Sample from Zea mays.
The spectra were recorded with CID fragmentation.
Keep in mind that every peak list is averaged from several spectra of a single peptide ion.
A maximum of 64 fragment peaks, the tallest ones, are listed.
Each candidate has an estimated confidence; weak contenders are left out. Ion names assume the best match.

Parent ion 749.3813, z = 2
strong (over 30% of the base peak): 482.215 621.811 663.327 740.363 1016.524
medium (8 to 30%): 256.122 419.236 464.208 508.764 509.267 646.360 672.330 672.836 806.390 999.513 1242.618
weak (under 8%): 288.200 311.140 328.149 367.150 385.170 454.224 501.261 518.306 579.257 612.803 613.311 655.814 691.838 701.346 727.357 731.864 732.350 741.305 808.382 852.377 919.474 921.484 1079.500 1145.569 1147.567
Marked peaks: y2 = 288.200; y3 = 419.236; y4 = 518.306; y5 = 646.360; y6 = 806.390; y7 = 919.474; y8 = 1016.524; y8^2+ = 508.764; y9 = 1145.569; y10 = 1242.618; y10^2+ = 621.811; y11^2+ = 672.330; b3 = 256.122; b5 = 482.215; b6 = 579.257; b8 = 852.377; b10 = 1079.500; y8-17 = 999.513; y10-18^2+ = 612.803; y10-17^2+ = 613.311; y11-18^2+ = 663.327; y12-18^2+ = 691.838; b5-18 = 464.208; a5 = 454.224; precursor-18^2+ = 740.363; internal-TPE = 328.149; internal-GTPE = 385.170; y8^2+ iso1 = 509.267; y11^2+ iso1 = 672.836
ID: PGTPEPLC(cam)QVMLR (0.99)
Monoisotopic mass: 1496.7480 Da
Bonds covered: 10 of 12
Stretches of unproven order: P1-G2, L12-R13